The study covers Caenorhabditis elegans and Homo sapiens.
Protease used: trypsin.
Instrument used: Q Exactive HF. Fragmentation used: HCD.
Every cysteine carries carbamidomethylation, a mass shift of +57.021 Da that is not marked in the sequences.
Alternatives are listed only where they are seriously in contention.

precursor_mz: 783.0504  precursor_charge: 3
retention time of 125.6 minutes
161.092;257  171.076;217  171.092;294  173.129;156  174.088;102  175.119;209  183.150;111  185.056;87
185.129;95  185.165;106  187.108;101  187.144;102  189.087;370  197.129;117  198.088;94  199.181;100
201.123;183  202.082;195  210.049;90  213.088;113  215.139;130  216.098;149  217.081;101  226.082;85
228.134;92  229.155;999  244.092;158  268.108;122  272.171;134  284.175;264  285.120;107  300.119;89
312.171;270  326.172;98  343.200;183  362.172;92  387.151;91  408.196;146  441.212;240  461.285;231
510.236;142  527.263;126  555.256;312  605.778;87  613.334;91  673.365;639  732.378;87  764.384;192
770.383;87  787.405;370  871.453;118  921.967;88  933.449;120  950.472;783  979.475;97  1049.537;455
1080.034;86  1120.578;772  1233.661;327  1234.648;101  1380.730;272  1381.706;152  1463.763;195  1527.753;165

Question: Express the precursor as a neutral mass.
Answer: 2346.129 Da, found by subtracting 1.00728 from the m/z and multiplying the difference by 3.

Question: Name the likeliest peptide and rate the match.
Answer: STNSDTTIM(+15.99)FLAVYNPDRTGK
Certainty: very high

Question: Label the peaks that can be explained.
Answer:
m/z 161.092: a2
m/z 171.076: b2-H2O
m/z 174.088: internal-NS-CO
m/z 185.129: internal-LA
m/z 187.108: y2-NH3
m/z 187.144: internal-TI-CO
m/z 189.087: b2
m/z 197.129: internal-TI-H2O
m/z 198.088: internal-TN-H2O
m/z 202.082: internal-NS
m/z 213.088: internal-PD
m/z 215.139: internal-TI
m/z 216.098: internal-TN
m/z 217.081: internal-DT
m/z 285.120: b3-H2O
m/z 362.172: internal-TIM(+15.99)
m/z 408.196: internal-IM(+15.99)F
m/z 461.285: y4
m/z 673.365: y6
m/z 764.384: y13²⁺
m/z 770.383: y7-NH3
m/z 787.405: y7
m/z 871.453: y15²⁺
m/z 921.967: y16²⁺
m/z 933.449: y8-NH3
m/z 950.472: y8
m/z 1049.537: y9
m/z 1080.034: y19²⁺
m/z 1120.578: y10
m/z 1233.661: y11
m/z 1380.730: y12
m/z 1463.763: y13-CH4SO
m/z 1527.753: y13

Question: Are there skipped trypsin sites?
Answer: The missed-cleavage count is 1, with no cut after R18.

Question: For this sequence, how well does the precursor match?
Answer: The m/z calculates to 783.0460, so the error is +5.6 ppm.